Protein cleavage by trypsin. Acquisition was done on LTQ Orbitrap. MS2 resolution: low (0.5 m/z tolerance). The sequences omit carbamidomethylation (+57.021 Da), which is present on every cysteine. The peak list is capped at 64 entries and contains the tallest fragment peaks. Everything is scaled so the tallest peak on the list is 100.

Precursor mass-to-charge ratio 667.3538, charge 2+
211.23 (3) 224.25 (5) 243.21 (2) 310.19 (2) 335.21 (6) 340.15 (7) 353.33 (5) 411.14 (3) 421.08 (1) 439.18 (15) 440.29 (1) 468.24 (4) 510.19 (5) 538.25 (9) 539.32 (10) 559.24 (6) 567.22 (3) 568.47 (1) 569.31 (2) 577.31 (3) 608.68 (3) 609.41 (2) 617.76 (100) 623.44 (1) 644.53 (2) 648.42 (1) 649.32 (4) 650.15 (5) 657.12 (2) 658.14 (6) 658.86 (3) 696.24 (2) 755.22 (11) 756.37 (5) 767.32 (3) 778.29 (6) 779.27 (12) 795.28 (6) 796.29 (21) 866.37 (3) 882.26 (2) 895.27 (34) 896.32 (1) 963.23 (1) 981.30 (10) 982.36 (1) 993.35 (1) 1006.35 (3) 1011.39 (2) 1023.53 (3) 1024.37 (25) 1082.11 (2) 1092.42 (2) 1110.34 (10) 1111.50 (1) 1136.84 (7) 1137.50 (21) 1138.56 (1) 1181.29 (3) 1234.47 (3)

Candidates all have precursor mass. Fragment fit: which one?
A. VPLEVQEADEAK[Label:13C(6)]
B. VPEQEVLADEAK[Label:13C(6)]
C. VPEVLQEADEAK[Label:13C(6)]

Result: A, VPLEVQEADEAK[Label:13C(6)]. Matched ions (b and y): 19 for A, 14 for B and 15 for C.

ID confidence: firm
Identified fragments: 224.25 = y2; 310.19 = b3; 353.33 = y3; 411.14 = a4; 439.18 = b4; 440.29 = b4+i; 468.24 = y4; 510.19 = a5; 538.25 = b5; 539.32 = y5; 569.31 = y10(2+); 617.76 = y11(2+); 649.32 = b6-NH3; 650.15 = y6-H2O; 767.32 = a7; 779.27 = y7-NH3; 795.28 = b7; 796.29 = y7; 866.37 = b8; 895.27 = y8; 896.32 = y8+i; 981.30 = b9; 982.36 = b9+i; 1006.35 = y9-H2O; 1024.37 = y9; 1110.34 = b10; 1111.50 = b10+i; 1137.50 = y10; 1138.56 = y10+i; 1234.47 = y11